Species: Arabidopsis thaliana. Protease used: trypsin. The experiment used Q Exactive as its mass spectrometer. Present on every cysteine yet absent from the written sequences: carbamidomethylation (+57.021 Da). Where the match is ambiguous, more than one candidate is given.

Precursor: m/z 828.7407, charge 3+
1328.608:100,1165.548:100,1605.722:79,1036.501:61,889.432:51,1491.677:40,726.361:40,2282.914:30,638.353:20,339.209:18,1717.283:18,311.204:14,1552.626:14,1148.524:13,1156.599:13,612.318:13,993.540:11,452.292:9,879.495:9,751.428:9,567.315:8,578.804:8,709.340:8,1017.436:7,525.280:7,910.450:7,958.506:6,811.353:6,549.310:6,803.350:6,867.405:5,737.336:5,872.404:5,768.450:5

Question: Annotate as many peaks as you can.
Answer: y4 = 525.28 | y5 +S = 612.32 | y6 +N = 726.36 | y7 +Y = 889.43 | y8 +F = 1036.50 | y9 +E = 1165.55 | y10 +Y = 1328.61 | y11 +Y = 1491.68 | y12 +N = 1605.72 | y12++ = 803.35 | b4 = 339.21 | b5 +L = 452.29 | b6 +D = 567.32 | b7 +A = 638.35 | b8 +L = 751.43 | b9 +Q = 879.50 | b10 +N = 993.54 | b11 +Y = 1156.60 | y6-NH3 = 709.34 | y7-NH3 = 872.40 | y9-NH3 = 1148.52 | y11-H2O++ = 737.34 | b6-H2O = 549.31

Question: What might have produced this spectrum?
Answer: PAAVLDALQNYYEFYNSNVHR
Certainty: 0.99

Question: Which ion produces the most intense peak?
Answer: Ion y10 is the peak at m/z 1328.608: the last 10 residues (YEFYNSNVHR), charge 1+.

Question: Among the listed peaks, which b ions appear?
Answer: b4, b5, b6, b7, b8, b9, b10 and b11.

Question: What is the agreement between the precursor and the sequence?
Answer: Theory gives m/z 828.7363; the error is then +5.3 ppm.